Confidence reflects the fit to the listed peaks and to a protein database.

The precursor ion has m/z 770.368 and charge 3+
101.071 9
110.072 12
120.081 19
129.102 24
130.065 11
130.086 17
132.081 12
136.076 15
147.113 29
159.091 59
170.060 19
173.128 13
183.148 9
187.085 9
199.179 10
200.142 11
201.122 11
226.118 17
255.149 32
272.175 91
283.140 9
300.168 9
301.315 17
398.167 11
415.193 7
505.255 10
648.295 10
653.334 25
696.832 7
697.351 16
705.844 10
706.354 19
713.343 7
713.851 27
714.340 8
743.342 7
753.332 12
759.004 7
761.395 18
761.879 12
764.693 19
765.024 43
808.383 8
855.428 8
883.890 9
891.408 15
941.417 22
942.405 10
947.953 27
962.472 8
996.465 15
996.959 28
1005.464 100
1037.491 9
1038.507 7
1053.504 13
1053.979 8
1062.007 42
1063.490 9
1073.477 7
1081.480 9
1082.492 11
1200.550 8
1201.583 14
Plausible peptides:
#1 WIDLTMEDIRRMEDETQK, strong
Molecular formula: C97H157N27O34S2; Theoretical neutral mass: 2308.0828 Da; Matched intensity: 54%; Backbone bonds with an ion: 7 of 17; Protein: Phosphatidylinositol transfer protein beta isoform (Pitpnb, P53811); Location: 235-252; Protein's organism: Mus musculus; Precursor neutral mass: 2308.082 Da; Stretches of unproven order: T5-D8, I9-D14, E15-Q17
Peak labels: 101.071 imm. Q; 129.102 y1-H2O; 130.086 y1-NH3; 147.113 y1; 159.091 imm. W; 272.175 a2; 300.168 b2; 415.193 b3; 505.255 y4; 653.334 y10 2+; 706.354 b11-H2O 2+; 764.693 prec-NH3 3+; 765.024 prec-NH3 3+ M+1; 891.408 y14 2+; 947.953 y15 2+; 996.465 y16-H2O 2+; 996.959 y16-NH3 2+; 1005.464 y16 2+; 1053.504 y17-NH3 2+; 1062.007 y17 2+; 1073.477 b17-NH3 2+

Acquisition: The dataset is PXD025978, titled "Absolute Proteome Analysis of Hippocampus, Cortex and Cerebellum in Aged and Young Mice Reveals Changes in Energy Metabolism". Taxon: Mus musculus. Experimental condition: strain: C57BL/10J; extract: SDS lysate, MED FASP LysC and trypsin digest. The protein sample was treated with trypsin for digestion. Peptides were fragmented with HCD and the spectra were recorded on Q Exactive HF.